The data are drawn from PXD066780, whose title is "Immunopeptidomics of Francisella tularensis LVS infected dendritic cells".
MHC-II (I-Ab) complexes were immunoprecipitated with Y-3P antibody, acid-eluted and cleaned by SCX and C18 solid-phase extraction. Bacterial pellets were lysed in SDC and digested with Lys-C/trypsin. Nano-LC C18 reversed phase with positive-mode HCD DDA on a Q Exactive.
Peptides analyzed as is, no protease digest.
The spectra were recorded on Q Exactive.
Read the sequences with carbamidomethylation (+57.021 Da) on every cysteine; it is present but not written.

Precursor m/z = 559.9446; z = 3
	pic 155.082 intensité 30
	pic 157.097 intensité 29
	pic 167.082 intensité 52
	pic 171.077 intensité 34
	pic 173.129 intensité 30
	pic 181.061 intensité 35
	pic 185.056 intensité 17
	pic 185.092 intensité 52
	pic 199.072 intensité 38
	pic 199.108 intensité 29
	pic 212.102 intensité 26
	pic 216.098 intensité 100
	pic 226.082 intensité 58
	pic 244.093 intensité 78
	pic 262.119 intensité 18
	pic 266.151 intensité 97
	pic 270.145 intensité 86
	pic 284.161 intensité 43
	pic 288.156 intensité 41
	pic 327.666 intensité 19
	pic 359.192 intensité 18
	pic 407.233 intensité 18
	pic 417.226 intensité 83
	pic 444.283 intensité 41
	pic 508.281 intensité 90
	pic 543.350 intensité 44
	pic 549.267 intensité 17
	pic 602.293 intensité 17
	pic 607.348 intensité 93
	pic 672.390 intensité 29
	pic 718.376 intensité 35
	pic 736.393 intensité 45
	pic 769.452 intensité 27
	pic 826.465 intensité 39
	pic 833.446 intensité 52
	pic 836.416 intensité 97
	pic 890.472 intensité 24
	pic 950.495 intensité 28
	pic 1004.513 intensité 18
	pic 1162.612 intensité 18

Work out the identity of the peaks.
y3 +M(ox)LK (407.233), y4 +T (508.281), y5 +V (607.348), y6 +E (736.393), y7 +P (833.446), y7^2+ (417.226), y8 +G (890.472), y9 +N (1004.513), b2 +NE (244.093), y4-CH4SO (444.283), y5-CH4SO (543.350), y6-CH4SO (672.390), y6-H2O (718.376), y7-CH4SO (769.452), y8-CH4SO (826.465), b2-H2O (226.082), a2 (216.098), internal PSV-H2O (266.151), internal PSV (284.161), internal PSVFNG (602.293)

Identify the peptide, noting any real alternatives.
NEPSVFNGPEVTM(ox)LK [firm]